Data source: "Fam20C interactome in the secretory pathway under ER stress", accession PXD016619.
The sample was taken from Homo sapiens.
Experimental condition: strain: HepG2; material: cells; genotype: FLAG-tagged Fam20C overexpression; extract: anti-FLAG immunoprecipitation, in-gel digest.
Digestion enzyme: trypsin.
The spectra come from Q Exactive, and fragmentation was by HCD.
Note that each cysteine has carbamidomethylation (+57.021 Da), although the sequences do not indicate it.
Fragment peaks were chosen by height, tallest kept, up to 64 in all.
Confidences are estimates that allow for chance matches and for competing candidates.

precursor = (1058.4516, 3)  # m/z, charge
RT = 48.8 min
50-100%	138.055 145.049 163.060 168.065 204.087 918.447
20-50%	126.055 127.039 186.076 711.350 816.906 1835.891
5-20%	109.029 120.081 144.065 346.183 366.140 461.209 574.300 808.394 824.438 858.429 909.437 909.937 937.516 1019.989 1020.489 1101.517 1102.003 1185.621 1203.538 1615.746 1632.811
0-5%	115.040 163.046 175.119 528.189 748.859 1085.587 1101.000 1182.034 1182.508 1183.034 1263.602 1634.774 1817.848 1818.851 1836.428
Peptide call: FGN(+1540.53)ETFIIHLDNGR, probability 0.90
Mods: an N-glycan of composition HexNAc2Hex7 on N3
Calculated mass: 3172.3341 Da
Mass error: -0.4 ppm
Matched intensity: 65%
Protein match: Extracellular serine/threonine protein kinase FAM20C (FAM20C, Q8IXL6)
Residues: 468-481
Species: Homo sapiens
Neutral mass: 3172.333 Da
Explained peaks: 120.081 (imm. F), 138.055 (oxonium HexNAc fragment), 144.065 (oxonium HexNAc fragment), 168.065 (oxonium HexNAc-2H2O), 175.119 (y1), 186.076 (oxonium HexNAc-H2O), 204.087 (oxonium HexNAc), 346.183 (y3), 366.140 (oxonium HexHexNAc), 461.209 (y4), 528.189 (oxonium Hex2HexNAc), 574.300 (y5), 711.350 (y6), 816.906 (Y0^2+), 824.438 (y7), 918.447 (Y1^2+), 937.516 (y8), 1019.989 (Y2^2+), 1020.489 (Y2^2+ isotope), 1101.000 (Y3^2+), 1182.034 (Y4^2+), 1185.621 (y10), 1632.811 (Y0), 1835.891 (Y1)